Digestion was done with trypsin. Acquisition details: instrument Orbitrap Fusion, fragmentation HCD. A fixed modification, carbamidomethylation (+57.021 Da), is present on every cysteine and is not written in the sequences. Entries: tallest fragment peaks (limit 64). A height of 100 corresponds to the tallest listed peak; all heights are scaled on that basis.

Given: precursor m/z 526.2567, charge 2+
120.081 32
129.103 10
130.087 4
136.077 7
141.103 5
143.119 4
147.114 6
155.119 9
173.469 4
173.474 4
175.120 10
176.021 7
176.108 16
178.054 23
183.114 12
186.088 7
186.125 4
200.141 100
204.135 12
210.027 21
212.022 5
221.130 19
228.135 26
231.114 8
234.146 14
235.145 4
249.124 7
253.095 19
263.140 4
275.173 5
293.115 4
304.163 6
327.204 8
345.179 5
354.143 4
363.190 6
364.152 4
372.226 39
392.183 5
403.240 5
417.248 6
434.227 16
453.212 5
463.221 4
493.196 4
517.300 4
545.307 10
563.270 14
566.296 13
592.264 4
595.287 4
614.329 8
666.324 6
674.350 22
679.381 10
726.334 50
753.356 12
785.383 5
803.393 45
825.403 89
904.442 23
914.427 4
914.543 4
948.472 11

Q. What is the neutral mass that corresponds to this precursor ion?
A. Evaluating 2 × (m/z − 1.00728) gives 1050.499 Da.

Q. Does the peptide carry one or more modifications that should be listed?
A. No modifications to list.

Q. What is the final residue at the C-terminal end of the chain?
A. That is arginine (R).

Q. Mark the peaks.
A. 175.120 -> y1; 304.163 -> y2; 417.248 -> y3; 545.307 -> y4; 674.350 -> y5; 803.393 -> y6; 904.442 -> y7; 249.124 -> b2; 785.383 -> y6-H2O; 231.114 -> b2-H2O; 221.130 -> a2; 120.081 -> immonium F

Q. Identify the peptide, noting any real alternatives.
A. FTEEQIER
Confidence: almost certain, 99%